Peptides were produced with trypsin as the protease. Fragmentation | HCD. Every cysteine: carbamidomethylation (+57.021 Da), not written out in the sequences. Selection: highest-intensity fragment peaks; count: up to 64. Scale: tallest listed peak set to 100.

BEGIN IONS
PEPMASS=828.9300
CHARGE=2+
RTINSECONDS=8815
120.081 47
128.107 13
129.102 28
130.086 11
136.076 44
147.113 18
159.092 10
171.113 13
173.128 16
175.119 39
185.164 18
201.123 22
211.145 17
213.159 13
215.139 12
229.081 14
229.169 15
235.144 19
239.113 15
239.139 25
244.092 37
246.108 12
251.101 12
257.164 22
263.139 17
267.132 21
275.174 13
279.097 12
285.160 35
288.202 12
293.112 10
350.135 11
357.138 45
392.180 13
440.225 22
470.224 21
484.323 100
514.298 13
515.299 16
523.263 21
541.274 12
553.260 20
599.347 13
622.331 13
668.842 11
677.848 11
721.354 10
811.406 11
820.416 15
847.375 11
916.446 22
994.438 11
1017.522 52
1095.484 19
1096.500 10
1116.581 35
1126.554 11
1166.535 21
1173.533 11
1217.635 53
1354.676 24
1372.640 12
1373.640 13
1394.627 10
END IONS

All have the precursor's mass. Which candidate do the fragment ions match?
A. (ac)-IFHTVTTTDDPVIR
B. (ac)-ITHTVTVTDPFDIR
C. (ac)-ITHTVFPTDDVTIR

Which one? A, (ac)-IFHTVTTTDDPVIR.

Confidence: 99%
Peak assignments:
- y1, 175.119
- y2, 288.202
- y4, 484.323
- y5, 599.347
- y9, 1017.522
- y10, 1116.581
- y11, 1217.635
- y12, 1354.676
- y12 2+, 677.848
- b3, 440.225
- b4, 541.274
- b10, 1173.533
- y12-H2O 2+, 668.842
- b2-H2O, 285.160
- b4-H2O, 523.263
- b5-H2O, 622.331
- a1, 128.107
- a2, 275.174
- prec-NH3 2+, 820.416
- internal TV-CO, 173.128
- internal VI-CO, 185.164
- internal TV, 201.123
- internal VI, 213.159
- internal HT, 239.113
- immonium F, 120.081